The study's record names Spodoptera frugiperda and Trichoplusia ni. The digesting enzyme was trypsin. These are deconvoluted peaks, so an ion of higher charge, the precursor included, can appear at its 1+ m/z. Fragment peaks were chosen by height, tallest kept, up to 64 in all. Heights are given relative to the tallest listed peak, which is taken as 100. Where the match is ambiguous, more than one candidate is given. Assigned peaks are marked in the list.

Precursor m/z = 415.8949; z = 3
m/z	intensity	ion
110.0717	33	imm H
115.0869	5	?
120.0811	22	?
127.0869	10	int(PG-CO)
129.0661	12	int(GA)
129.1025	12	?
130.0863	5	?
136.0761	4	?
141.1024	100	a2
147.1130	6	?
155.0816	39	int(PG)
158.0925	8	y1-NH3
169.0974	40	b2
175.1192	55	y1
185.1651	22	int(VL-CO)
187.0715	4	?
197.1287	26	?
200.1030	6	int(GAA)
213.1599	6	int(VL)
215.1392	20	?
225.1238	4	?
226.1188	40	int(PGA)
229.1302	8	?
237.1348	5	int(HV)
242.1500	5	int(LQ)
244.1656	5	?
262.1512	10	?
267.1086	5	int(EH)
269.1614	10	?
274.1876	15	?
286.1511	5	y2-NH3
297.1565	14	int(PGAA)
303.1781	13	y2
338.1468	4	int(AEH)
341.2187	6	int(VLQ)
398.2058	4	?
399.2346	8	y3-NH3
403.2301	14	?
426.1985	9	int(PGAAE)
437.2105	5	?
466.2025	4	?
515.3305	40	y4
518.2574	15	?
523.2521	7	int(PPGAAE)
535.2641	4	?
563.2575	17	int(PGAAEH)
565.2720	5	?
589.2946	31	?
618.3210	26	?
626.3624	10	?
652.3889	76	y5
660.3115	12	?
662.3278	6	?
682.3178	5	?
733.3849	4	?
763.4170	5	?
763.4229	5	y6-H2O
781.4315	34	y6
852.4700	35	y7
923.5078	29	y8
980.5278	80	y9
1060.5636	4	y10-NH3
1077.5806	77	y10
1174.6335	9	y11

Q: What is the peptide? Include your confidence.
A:
* APPGAAEHVLQR, almost certain

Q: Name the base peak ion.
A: The ion at m/z 141.1024 is a2, corresponding to the first 2 residues (AP), charge 1+, minus CO.

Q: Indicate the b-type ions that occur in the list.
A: b2.

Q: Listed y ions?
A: y1, y2, y4, y5, y6, y7, y8, y9, y10 and y11.